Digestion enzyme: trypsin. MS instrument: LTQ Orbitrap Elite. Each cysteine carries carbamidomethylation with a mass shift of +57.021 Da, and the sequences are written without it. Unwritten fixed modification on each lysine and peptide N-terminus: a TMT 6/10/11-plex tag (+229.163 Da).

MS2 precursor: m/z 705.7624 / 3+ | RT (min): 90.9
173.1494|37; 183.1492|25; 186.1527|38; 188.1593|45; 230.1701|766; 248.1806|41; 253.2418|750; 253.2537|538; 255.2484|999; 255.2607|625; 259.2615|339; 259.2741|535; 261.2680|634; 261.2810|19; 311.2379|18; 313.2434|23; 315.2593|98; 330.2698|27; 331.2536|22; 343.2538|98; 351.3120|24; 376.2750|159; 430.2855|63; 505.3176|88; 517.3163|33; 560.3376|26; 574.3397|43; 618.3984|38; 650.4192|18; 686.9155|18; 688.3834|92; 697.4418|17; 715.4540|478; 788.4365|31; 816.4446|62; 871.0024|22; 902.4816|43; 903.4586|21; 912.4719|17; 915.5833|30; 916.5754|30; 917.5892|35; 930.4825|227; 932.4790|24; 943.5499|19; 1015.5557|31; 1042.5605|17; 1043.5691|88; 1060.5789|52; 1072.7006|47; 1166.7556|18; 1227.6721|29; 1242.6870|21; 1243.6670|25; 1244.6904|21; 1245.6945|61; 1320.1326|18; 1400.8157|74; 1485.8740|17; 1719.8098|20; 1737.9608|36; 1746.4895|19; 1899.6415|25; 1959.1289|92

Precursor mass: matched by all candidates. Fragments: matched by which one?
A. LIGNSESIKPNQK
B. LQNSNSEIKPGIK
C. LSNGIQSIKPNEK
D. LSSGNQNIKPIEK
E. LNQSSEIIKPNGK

The answer is D.

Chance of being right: 0.99
Identified fragments: cleaved tag (230.1701); a1 (315.2593); b1 (343.2538); y1 (376.2750); b2 (430.2855); y2 (505.3176); b3 (517.3163); b4 (574.3397); y3 (618.3984); y7++ (650.4192); b5 (688.3834); y4-H2O (697.4418); y4 (715.4540); b6 (816.4446); a7 (902.4816); b7-H2O (912.4719); b7 (930.4825); b8 (1043.5691); y5 (1072.7006); b9 (1400.8157)